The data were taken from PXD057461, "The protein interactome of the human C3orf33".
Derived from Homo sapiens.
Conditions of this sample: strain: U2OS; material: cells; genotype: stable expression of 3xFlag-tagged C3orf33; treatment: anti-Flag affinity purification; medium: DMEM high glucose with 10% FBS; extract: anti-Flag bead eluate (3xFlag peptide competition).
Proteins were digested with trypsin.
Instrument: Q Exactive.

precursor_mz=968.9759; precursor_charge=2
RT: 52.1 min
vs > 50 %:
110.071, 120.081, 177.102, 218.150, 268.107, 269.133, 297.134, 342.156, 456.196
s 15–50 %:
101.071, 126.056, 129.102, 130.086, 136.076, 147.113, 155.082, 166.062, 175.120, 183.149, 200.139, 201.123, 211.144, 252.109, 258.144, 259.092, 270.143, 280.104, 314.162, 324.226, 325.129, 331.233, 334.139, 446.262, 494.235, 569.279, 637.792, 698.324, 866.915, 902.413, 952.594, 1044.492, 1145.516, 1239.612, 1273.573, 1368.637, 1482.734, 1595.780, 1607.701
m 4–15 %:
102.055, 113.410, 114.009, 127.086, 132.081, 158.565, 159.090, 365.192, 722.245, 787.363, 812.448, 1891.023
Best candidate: FH[Carbamidomethyl]NLEGFLEEFADIAK - low, 45%; [Carbamidomethyl]-FHNLEGFLEEFADIAK - low, 40%; something unlisted - very low, 15%
Protein's organism: Homo sapiens
Fragment assignments, taking the likeliest candidate:
102.055 → immonium E
110.071 → immonium H
120.081 → immonium F
129.102 → y1-H2O
130.086 → y1-NH3
147.113 → y1
200.139 → y2-H2O
201.123 → y2-NH3
218.150 → y2
259.092 → int(EE)
314.162 → a2
331.233 → y3
334.139 → int(EGF)
342.156 → b2
446.262 → y4
456.196 → b3
569.279 → b4
698.324 → b5
902.413 → b7
1239.612 → y11
1273.573 → b10
1595.780 → y14